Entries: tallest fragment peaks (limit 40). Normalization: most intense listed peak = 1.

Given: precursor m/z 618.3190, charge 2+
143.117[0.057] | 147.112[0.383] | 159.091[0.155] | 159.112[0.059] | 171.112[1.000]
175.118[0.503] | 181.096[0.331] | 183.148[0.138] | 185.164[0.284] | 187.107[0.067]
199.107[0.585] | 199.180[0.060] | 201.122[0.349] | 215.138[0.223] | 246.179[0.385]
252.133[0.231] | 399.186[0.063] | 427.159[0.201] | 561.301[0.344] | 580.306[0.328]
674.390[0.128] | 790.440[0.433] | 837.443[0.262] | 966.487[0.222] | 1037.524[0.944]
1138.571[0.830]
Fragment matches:
147.112	y1
246.179	y2
561.301	y4
674.390	y5
837.443	y6
966.487	y7
1037.524	y8
1138.571	y9
199.107	b2
399.186	b4
181.096	b2-H2O
252.133	b3-H2O
171.112	a2
159.091	immonium W
Top candidate: PTAEYLWEVK [99%]
Theoretical neutral mass: 1234.6234 Da
Share of listed intensity explained: 68%
Bonds covered: 8 of 9
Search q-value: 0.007
Neutral mass: 1234.623 Da

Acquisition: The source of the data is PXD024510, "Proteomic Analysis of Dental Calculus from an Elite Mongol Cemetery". Recorded for this sample: organism: Homo sapiens; material: dental calculus (archaeological); extract: SP3 protein extraction, trypsin digest. The digestion used trypsin. Measured on Q Exactive.